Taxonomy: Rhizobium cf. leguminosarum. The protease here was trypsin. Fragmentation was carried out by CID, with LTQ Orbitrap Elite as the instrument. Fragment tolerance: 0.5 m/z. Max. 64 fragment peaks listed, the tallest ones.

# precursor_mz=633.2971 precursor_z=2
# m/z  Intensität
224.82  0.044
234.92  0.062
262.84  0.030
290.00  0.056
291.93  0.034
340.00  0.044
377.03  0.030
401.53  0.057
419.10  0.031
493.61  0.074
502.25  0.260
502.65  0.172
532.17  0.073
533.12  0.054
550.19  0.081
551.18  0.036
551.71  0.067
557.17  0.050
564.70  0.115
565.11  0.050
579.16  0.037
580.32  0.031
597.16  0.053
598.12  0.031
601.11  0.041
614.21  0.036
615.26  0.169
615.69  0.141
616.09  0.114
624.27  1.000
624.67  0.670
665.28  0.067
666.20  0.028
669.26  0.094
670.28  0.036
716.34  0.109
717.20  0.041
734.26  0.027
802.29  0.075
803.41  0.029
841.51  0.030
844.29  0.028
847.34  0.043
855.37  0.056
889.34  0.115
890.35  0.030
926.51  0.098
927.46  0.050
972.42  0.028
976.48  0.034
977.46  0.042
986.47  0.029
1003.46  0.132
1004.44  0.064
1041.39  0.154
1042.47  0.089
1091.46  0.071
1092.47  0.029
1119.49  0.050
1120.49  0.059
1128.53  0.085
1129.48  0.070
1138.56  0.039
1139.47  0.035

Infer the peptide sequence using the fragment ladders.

Neutral mass 1264.580 Da (precursor m/z 633.2971, 2+).

y ladder, starting at 19.018 for water plus a proton, read from the C-terminus:
y2 290.00: +270.98 = a gap consistent with D + R
y3 419.10: +129.10 = E
y4 532.17: +113.07 = L/I
y5 669.26: +137.09 = H
y(n) 855.37: +186.11 = a gap consistent with W, or A + D, or E + G, or S + V
y(n) 926.51: +71.14 = A
y(n) 1041.39: +114.88 = D
y(n) 1128.53: +87.14 = S
From the last y ion to the whole peptide (MH+): 137.06 = H

Start at 1.007 (a proton) and follow the b series from the N-terminus:
b(n) 340.00: +338.99 = an unread stretch
b(n) 597.16: +257.16 = a gap consistent with A + W, or C(+57.02) + P, or E + K/Q, or R + T
b(n) 734.26: +137.10 = H
b(n) 847.34: +113.08 = L/I
b(n) 976.48: +129.14 = E
b(n) 1091.46: +114.98 = D
The gap from the last b ion to the whole peptide (MH+, less water) is 156.12, which corresponds to R

Reading, N- to C-terminus: HSDA[186.11]HLEDR (unresolved stretches are given as masses). Each L may be isoleucine.

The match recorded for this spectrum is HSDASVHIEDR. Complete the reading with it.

- SV: calculated 186.100, observed 186.11
The whole peptide comes to 1264.580 Da, against 1264.580 measured.

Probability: 99%
Peak annotations: 290.00 is y2, 340.00 is b3, 419.10 is y3, 532.17 is y4, 564.70 is y10++, 579.16 is b6-H2O, 597.16 is b6, 624.27 is precursor-H2O++, 669.26 is y5, 670.28 is y5 M+1, 716.34 is b7-H2O, 717.20 is b7-H2O M+1, 734.26 is b7, 847.34 is b8, 855.37 is y7, 926.51 is y8, 927.46 is y8 M+1, 976.48 is b9, 1041.39 is y9, 1042.47 is y9 M+1, 1091.46 is b10, 1092.47 is b10 M+1, 1128.53 is y10, 1129.48 is y10 M+1